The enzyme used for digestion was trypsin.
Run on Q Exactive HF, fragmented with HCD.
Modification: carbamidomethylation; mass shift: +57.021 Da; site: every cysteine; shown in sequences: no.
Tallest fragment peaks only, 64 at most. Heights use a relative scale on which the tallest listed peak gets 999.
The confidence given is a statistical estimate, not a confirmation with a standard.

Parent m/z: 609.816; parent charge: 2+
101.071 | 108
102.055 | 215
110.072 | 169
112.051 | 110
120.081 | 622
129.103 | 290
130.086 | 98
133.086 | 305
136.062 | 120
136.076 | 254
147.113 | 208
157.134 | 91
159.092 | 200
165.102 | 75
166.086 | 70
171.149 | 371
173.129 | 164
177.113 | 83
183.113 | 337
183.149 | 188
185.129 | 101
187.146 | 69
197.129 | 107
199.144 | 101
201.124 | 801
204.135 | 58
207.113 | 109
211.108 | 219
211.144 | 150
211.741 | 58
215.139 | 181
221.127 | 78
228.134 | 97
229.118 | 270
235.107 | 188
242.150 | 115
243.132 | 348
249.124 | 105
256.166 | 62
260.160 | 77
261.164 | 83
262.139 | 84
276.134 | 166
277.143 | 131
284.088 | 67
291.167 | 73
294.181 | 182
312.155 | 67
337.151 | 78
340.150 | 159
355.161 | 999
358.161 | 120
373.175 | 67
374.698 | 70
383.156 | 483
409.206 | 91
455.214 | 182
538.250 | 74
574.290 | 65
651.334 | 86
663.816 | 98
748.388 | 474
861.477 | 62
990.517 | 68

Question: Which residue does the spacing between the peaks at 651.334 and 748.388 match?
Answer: The gap amounts to 97.054; the matching residue is proline (P) at residue mass 97.053.

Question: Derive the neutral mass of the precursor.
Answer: The expression (m/z − 1.00728) × 2 evaluates to 1217.617 Da.

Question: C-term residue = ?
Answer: Lysine, written K.

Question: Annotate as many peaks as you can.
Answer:
- y1, 147.113
- y2, 294.181
- y3, 409.206
- y4, 538.250
- y5, 651.334
- y6, 748.388
- y6++, 374.698
- y7, 861.477
- y8, 990.517
- b2, 229.118
- b3, 358.161
- y1-H2O, 129.103
- y1-NH3, 130.086
- b2-H2O, 211.108
- b3-H2O, 340.150
- a1, 102.055
- a2, 201.124
- int(PLED), 455.214
- imm(F), 120.081

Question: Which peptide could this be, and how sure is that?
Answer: EVELPLEDFK - secure